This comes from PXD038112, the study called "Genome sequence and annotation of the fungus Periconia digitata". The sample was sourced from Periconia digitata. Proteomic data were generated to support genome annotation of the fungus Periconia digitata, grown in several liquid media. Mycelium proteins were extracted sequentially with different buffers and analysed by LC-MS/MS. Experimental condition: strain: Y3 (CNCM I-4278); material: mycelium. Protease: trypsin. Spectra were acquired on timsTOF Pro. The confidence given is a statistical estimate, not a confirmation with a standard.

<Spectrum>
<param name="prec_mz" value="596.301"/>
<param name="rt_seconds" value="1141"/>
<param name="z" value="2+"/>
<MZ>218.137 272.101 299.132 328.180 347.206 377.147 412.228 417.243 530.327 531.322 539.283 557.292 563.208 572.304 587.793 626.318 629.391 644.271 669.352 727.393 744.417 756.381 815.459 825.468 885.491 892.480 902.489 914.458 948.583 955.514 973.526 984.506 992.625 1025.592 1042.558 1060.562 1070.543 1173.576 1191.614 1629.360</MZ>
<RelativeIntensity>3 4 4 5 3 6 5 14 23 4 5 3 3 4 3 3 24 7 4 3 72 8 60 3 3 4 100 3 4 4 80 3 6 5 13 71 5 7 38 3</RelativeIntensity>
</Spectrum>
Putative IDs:
1. MSASADVLAQAK (99%)
Modified residues: none; Monoisotopic mass: 1190.5965 Da; Explained intensity: 75%; Bond coverage: 8 of 11; Protein's organism: Periconia digitata; Peptide ends: one end was not made by the enzyme
Peak annotations: 377.147 b4 | 417.243 y4 | 530.327 y5 | 563.208 b6 | 587.793 p-NH3++ | 629.391 y6 | 644.271 b7-H2O | 727.393 y7-NH3 | 744.417 y7 | 815.459 y8 | 902.489 y9 | 955.514 y10-H2O | 973.526 y10 | 1060.562 y11